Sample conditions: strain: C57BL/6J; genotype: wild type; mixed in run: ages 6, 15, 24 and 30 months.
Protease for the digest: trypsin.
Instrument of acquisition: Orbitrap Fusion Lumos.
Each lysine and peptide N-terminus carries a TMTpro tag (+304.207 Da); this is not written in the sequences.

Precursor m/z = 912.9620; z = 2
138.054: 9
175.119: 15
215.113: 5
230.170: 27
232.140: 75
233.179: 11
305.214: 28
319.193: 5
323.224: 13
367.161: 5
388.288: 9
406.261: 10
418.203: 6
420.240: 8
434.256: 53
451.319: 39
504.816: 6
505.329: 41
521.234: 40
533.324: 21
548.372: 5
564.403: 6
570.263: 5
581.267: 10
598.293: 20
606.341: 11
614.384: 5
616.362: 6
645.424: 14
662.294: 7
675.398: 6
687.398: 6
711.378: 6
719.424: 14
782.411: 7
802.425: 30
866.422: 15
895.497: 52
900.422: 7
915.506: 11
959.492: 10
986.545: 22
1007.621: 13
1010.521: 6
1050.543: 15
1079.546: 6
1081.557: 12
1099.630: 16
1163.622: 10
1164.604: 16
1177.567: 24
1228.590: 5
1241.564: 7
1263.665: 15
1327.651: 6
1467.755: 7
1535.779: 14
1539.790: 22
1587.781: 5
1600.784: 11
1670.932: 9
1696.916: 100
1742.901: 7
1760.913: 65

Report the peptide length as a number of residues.
Peptide length = 14 residues.

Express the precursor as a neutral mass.
The neutral mass is 1823.909 Da, from (m/z − 1.00728) × 2.

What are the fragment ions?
{"175.119": "y1 +R", "232.140": "y2 +G", "418.203": "y4 +AD", "662.294": "y6 +PM[+15.9949]", "959.492": "y9 +LAL", "434.256": "b1 +E", "533.324": "b2 +V", "866.422": "b5 +M[+15.9949]AD", "1050.543": "b7 +LA", "1163.622": "b8 +L", "215.113": "y2-NH3", "598.293": "y6-CH4SO", "711.378": "y7-CH4SO", "782.411": "y8-CH4SO", "895.497": "y9-CH4SO", "1010.521": "y10-CH4SO", "1081.557": "y11-CH4SO", "1228.590": "y12-CH4SO", "616.362": "b3-CH4SO", "687.398": "b4-CH4SO", "802.425": "b5-CH4SO", "915.506": "b6-CH4SO", "986.545": "b7-CH4SO", "1099.630": "b8-CH4SO", "406.261": "a1", "505.329": "a2", "305.214": "whole tag"}

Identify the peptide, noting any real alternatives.
EVM[+15.9949]ADLALPM[+15.9949]ADGR - confident